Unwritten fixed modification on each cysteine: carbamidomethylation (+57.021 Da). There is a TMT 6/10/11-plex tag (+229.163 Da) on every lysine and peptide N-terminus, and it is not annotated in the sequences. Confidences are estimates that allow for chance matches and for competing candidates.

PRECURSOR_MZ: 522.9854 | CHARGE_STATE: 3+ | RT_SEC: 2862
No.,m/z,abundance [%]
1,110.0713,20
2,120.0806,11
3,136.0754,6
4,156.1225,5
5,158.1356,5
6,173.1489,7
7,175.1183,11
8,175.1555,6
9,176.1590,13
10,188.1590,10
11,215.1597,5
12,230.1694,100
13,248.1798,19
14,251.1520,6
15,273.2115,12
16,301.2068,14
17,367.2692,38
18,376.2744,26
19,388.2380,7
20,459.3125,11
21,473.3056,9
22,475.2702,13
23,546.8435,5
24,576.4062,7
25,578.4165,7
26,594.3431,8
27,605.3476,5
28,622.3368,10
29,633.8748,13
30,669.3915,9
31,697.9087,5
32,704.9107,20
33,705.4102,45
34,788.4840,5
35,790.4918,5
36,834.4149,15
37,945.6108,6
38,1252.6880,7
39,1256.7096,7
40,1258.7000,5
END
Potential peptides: {"ASSFPDKK": 0.99}
Modifications: only the fixed ones; Chemical formula: C63[13C]12H122N13[15N]3O19; Calculated monoisotopic mass: 1565.9386 Da; Precursor mass error: -2.7 ppm; Share of listed intensity explained: 53%; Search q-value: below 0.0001; Source protein: Btk-PH-domain binding protein (Mllt1, Q9ERL0); Position in protein: 310-317; Precursor neutral mass: 1565.934 Da
Assigned peaks:
y1: 376.27
y2^2+: 367.27
y4: 945.61
y4^2+: 473.31
y5^2+: 546.84
y7^2+: 633.87
b1: 301.21
b2: 388.24
b3: 475.27
b4: 622.34
b6: 834.41
a1: 273.21
a4: 594.34
imm(F): 120.08
tag ion: 230.17

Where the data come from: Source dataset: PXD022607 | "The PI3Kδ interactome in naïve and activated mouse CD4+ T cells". The sample material stems from Mus musculus. Peptides were produced with trypsin as the protease. Spectra from Q Exactive Plus, fragmentation method HCD.